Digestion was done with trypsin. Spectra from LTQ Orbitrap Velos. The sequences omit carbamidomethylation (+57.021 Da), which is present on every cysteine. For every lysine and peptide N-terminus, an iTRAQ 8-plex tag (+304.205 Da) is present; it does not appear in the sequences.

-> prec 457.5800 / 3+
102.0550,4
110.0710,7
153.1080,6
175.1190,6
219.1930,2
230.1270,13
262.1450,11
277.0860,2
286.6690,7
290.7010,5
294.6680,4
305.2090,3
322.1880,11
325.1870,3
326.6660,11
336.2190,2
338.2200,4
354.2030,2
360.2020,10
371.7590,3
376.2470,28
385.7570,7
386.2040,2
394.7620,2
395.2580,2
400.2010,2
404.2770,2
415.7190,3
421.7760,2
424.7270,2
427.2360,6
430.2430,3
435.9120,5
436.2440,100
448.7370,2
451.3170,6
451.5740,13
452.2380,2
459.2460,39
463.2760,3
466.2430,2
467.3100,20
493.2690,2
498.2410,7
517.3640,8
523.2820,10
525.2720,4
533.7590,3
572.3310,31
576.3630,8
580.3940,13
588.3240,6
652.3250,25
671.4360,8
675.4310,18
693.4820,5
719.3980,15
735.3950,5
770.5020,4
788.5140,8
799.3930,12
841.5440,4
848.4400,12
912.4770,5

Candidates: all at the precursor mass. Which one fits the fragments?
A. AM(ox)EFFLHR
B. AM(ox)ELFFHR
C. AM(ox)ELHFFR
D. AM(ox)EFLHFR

AM(ox)EFLHFR, listed as D. Looking at matched b and y ions, we get 12 for A, 12 for B, 11 for C and 17 for D.

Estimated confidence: 99%
Annotation:
ion	m/z
y1 +R	175.1190
y2 +F	322.1880
y3 +H	459.2460
y3++	230.1270
y4 +L	572.3310
y4++	286.6690
y5 +F	719.3980
y5++	360.2020
y6 +E	848.4400
y6++	424.7270
y7++ +M(ox)	498.2410
b1 +A	376.2470
b2 +M(ox)	523.2820
b3 +E	652.3250
b4 +F	799.3930
b5 +L	912.4770
b6++ +H	525.2720
y6-H2O++	415.7190
y7-CH4SO++	466.2430
b4-CH4SO	735.3950
precursor-CH4SO+++	436.2440
precursor-H2O+++	451.5740
internal M(ox)E	277.0860
imm. E	102.0550
imm. H	110.0710